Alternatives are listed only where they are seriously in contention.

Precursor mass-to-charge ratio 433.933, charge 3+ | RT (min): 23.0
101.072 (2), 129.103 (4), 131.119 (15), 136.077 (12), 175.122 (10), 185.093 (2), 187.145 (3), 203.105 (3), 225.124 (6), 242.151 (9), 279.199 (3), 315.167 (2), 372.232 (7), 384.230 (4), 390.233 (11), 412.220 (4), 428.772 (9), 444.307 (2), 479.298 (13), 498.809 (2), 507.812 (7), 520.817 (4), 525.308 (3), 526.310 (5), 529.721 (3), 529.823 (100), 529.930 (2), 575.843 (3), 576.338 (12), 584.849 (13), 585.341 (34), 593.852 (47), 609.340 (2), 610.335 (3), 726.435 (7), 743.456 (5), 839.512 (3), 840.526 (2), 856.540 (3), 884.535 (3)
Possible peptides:
* IQTTLGEIIRR (99%)
Modified residues: none | Elemental formula: C56H102N18O17 | Backbone bonds with an ion: 8 of 10 | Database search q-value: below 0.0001 | Protein match: 4Fe-4S ferredoxin-type domain-containing protein (C3Y92_14620, A0A4P6HQF7) | Neutral mass: 1298.777 Da
Explained peaks: imm. Q = 101.072, y1 = 175.122, internal TT-H2O = 185.093, internal TT = 203.105, b2-NH3 = 225.124, b2 = 242.151, y4^2 = 279.199, y6^2 = 372.232, y7^2 = 428.772, y3 = 444.307, y8^2 = 479.298, y9-H2O^2 = 520.817, y9^2 = 529.823, y10-H2O^2 = 584.849, y10-NH3^2 = 585.341, y10^2 = 593.852, y6-NH3 = 726.435, y6 = 743.456, y7-NH3 = 839.512, y7 = 856.540

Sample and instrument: Experimental condition: material: cells; genotype: wild type; treatment: electron donor: ethanol; dose: 20 mM; medium: sulfate basal medium with cobalt and vitamin B12; time: mid-exponential phase. The proteins underwent trypsin digestion. Instrument and fragmentation method: Orbitrap Exploris 480, HCD.